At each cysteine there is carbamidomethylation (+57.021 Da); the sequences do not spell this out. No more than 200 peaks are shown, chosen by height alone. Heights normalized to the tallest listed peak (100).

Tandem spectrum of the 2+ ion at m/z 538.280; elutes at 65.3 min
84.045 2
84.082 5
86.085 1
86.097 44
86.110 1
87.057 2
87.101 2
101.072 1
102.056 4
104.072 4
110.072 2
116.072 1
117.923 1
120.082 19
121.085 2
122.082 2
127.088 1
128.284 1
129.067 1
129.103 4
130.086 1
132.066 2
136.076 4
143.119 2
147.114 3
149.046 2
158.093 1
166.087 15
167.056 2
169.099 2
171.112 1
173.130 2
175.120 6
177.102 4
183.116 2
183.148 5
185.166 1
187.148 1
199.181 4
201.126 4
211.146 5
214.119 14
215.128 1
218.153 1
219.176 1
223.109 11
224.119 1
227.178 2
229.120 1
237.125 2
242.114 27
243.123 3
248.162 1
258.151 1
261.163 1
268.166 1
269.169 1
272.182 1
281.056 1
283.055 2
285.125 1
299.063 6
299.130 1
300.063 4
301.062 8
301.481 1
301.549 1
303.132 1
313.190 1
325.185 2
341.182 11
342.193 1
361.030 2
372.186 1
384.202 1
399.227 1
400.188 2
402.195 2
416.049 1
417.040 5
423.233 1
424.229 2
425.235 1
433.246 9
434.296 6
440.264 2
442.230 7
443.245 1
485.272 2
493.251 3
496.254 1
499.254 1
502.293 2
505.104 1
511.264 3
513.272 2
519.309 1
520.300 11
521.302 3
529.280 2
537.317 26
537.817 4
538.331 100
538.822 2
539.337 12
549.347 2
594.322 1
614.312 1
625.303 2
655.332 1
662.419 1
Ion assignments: 166.09 y(1) +F; 223.11 y(2) +G; 433.25 y(4) +PL; 242.11 b(3) +(+27.99)-GGV; 341.18 b(4) +V; 442.23 b(5) +T; 214.12 a(3); 313.19 a(4); 143.12 internal LG-CO; 171.11 internal LG; 173.13 internal VT-CO; 183.15 internal PL-CO; 201.13 internal VT; 211.15 internal PL; 268.17 internal PLG; 303.13 internal TSN; 86.10 immonium L/I; 87.06 immonium N; 120.08 immonium F; 87.10 immonium L/I M+1; 121.09 immonium F M+1
Leading candidate: (+27.99)-GGVVTSNPLGF [strong, 90%]
Modified residues: formylation on the N-terminus; Calculated monoisotopic mass: 1074.5346 Da; Intensity explained: 36%; Backbone bonds with an ion: 6 of 10; Protein: Very long-chain specific acyl-CoA dehydrogenase, mitochondrial (ACADVL, P49748); Protein positions: 645-655; Measured neutral mass: 1074.545 Da; Residues whose order the peaks leave open: G1-V3, S6-N7, P8-L9

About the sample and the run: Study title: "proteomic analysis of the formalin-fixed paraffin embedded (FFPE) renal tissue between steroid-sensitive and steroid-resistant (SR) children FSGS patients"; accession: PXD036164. The sample under study is from Homo sapiens. Experimental condition: material: kidney biopsy, formalin-fixed paraffin-embedded; clinical group: focal segmental glomerulosclerosis (children). Proteins were proteolysed with trypsin. These are HCD spectra acquired on Q Exactive HF.